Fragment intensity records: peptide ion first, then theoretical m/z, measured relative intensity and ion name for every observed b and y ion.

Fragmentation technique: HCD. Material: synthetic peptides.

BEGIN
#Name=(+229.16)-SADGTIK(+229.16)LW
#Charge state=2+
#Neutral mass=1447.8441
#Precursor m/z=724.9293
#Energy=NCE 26
   mass/charge      rel. int.            ion
============================================
      1132.656            140             y8
      1061.619            110             y7
       946.592            869             y6
       889.571             40             y5
       788.523             60             y4
       774.419            130             b6
       675.439            100             y3
       661.335             70             b5
       622.884            999           b8^2
       566.342            509           b7^2
       560.288             40             b4
       503.266            739             b3
       388.239             60             b2
       317.202             60             b1
END

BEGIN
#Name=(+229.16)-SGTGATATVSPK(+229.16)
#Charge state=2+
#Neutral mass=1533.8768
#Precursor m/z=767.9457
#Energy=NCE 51
   mass/charge      rel. int.            ion
============================================
       932.561            150             y7
       876.462            190             b8
       775.415            500             b7
       704.378            869             b6
       603.330            999             b5
       560.361            360             y3
       532.293            999             b4
       475.271            490             b3
       473.328            949             y2
       376.276            869             y1
       374.224            410             b2
       317.202            839             b1
END

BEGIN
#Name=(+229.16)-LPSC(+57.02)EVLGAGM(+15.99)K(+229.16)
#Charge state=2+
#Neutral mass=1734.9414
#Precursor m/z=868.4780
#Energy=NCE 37
   mass/charge      rel. int.            ion
============================================
      1393.702             90            y11
      1296.649             40            y10
      1213.645             60            b10
      1209.617             10             y9
      1156.623             90             b9
      1085.586            100             b8
      1028.565            140             b7
       920.544             20             y7
       915.481            190             b6
       821.475             90             y6
       816.412            240             b5
       708.391            130             y5
       687.370             40             b4
       651.370             30             y4
       580.333             60             y3
       527.339             50             b3
       523.311             30             y2
       440.307             40             b2
       376.276            230             y1
       343.254            999             b1
END

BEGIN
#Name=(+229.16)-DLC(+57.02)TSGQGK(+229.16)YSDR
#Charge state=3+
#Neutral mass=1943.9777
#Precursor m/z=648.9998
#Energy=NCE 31
   mass/charge      rel. int.            ion
============================================
       954.521             40             y6
       885.940            999          b12^2
       863.413             80             b6
       828.427             50          b11^2
       800.901            280          y12^2
       784.911            100          b10^2
       744.359             70          y11^2
       719.360             50             b4
       703.379            160           b9^2
       664.344             40          y10^2
       618.312            120             b3
       570.304             60           y8^2
       541.793             30           y7^2
       477.764             40           y6^2
       458.281             50             b2
       377.178             20             y3
       345.197            140             b1
       290.146             30             y2
       175.119            609             y1
END

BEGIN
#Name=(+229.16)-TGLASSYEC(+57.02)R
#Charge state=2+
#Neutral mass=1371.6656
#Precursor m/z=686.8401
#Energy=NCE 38
   mass/charge      rel. int.            ion
============================================
      1198.561             60             b9
      1042.462            170             y9
      1038.531            170             b8
       985.441             40             y8
       909.488            110             b7
       872.357            130             y7
       801.320             90             y6
       746.425            260             b6
       714.288             60             y5
       659.393            170             b5
       627.255             50             y4
       572.361            240             b4
       501.323            300             b3
       464.192             40             y3
       388.239            230             b2
       335.150            999             y2
       331.218            250             b1
       175.119            450             y1
END

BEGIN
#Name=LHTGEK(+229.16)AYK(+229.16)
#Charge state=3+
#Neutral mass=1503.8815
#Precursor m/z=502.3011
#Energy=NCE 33
   mass/charge      rel. int.            ion
============================================
       696.406             20           y8^2
       627.877            999           y7^2
       610.376             30             y3
       577.353            370           y6^2
       548.842             40           y5^2
       539.339             40             y2
       484.321             40           y4^2
       448.264             20           b6^2
       376.276             70             y1
       352.198             30             b3
       251.150            380             b2
END

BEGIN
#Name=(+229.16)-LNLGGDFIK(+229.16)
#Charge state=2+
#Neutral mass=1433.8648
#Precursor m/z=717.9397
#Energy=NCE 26
   mass/charge      rel. int.            ion
============================================
      1092.625            480             y8
      1059.604            300             b8
       978.582            180             y7
       946.520            170             b7
       865.498            480             y6
       808.477            110             y5
       799.451            999             b6
       751.455             50             y4
       684.424             60             b5
       636.428            949             y3
       627.403            120             b4
       570.381            360             b3
       489.360            120             y2
       457.297            270             b2
       376.276            470             y1
       343.254            460             b1
END

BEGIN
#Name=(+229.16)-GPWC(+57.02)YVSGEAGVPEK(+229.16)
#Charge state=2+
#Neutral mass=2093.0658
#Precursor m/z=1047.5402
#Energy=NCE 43
   mass/charge      rel. int.            ion
============================================
      1492.709             20            b12
      1393.641             80            b11
      1336.619             40            b10
      1265.582            110             b9
      1136.540             50             b8
      1102.594             30             y9
      1079.518             60             b7
      1015.562             30             y8
       992.486            160             b6
       893.418            300             b5
       829.498             50             y6
       758.461             60             y5
       730.354            410             b4
       602.371            999             y3
       570.324            200             b3
       505.318             90             y2
       384.244             60             b2
       376.276            569             y1
       287.192            390             b1
END

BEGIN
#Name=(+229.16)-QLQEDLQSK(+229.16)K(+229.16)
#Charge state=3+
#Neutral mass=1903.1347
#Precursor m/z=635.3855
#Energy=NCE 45
   mass/charge      rel. int.            ion
============================================
      1305.778             30             y7
      1176.735             40             y6
      1171.616             50             b8
      1084.584             90             b7
      1061.708             30             y5
       956.525            110             b6
       948.624             50             y4
       843.441            589             b5
       820.566            110             y3
       773.964             60           y9^2
       733.534             60             y2
       728.414            120             b4
       717.422             20           y8^2
       653.393             30           y7^2
       599.371            220             b3
       588.871             30           y6^2
       531.358            120           y5^2
       474.816             50           y4^2
       471.313            400             b2
       410.786             50           y3^2
       376.276            490             y1
       358.229            999             b1
END

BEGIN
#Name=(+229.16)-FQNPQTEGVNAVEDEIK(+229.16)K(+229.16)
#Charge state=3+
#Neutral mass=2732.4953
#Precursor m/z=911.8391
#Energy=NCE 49
   mass/charge      rel. int.            ion
============================================
      1131.563             40             b8
      1090.687             20             y5
      1074.542             40             b7
       975.660             20             y4
       945.499             30             b6
       846.618             20             y3
       844.451            130             b5
       733.534             80             y2
       716.393             80             b4
       619.340            999             b3
       505.297            889             b2
       377.239            859             b1
       376.276            300             y1
END

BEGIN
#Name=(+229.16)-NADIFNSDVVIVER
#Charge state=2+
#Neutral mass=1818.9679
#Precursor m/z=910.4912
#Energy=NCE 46
   mass/charge      rel. int.            ion
============================================
      1290.705             30            y11
      1205.600             10             b9
      1177.621             20            y10
      1106.532            180             b8
      1030.553             10             y9
       991.505             10             b7
       916.510             20             y8
       904.473             50             b6
       829.478             20             y7
       790.430            170             b5
       714.451            190             y6
       643.361            380             b4
       615.382            100             y5
       530.277            999             b3
       516.314             60             y4
       415.250            130             b2
       403.230             70             y3
       344.213            350             b1
       304.162             70             y2
       175.119            490             y1
END

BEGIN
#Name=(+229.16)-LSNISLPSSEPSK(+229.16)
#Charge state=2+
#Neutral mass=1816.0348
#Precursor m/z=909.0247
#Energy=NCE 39
   mass/charge      rel. int.            ion
============================================
      1474.795             10            y12
      1273.720             10            y10
      1257.689             30            b10
      1160.636             70             y9
      1128.646             20             b9
      1073.604             40             y8
      1041.614             20             b8
       960.520            470             y7
       863.467             50             y6
       857.529            200             b6
       776.435             80             y5
       744.445            609             b5
       689.403             80             y4
       657.413            340             b4
       560.361            999             y3
       544.329            619             b3
       463.308             70             y2
       430.286            230             b2
       376.276            300             y1
       343.254            330             b1
END

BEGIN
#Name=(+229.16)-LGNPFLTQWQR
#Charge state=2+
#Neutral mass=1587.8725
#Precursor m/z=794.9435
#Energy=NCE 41
   mass/charge      rel. int.            ion
============================================
      1246.633            150            y10
      1189.611             40             y9
      1100.630             50             b8
      1075.568            250             y8
       978.516             50             y7
       972.572             90             b7
       871.524            160             b6
       831.447            100             y6
       758.440            360             b5
       718.363            110             y5
       617.315             90             y4
       611.371            110             b4
       514.319            999             b3
       489.257            110             y3
       400.276            340             b2
       343.254            330             b1
       303.178            100             y2
       175.119            440             y1
END